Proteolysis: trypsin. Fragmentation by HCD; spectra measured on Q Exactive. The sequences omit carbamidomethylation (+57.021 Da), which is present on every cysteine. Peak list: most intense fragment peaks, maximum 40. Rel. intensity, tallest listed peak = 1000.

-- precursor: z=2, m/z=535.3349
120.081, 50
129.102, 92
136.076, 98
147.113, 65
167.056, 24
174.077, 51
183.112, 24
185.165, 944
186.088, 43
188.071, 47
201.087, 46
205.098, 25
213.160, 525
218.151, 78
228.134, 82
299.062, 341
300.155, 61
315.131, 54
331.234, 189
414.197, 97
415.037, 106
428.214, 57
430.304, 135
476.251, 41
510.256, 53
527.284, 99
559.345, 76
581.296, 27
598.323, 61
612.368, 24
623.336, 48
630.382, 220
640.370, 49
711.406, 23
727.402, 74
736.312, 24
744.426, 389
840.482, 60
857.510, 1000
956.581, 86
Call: LVLNAEVLAK - high
Molecular formula: C49H88N12O14 | Theoretical neutral mass: 1068.6543 Da | Intensity explained: 80% | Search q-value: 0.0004 | Measured neutral mass: 1068.655 Da | Residues whose order the peaks leave open: none
Ion assignments: 857.510 y8+; 185.165 a2+; 213.160 b2+; 744.426 y7+; 630.382 y6+; 331.234 y3+; 430.304 y4+; 414.197 internal NAEV; 129.102 y1-H2O+; 956.581 y9+; 228.134 internal LN; 218.151 y2+; 559.345 y5+; 727.402 y7-NH3+; 147.113 y1+; 300.155 internal AEV; 840.482 y8-NH3+; 428.214 internal LNAE; 315.131 internal NAE; 640.370 b6+; 623.336 b6-NH3+; 201.087 internal AE; 186.088 internal NA; 612.368 y6-H2O+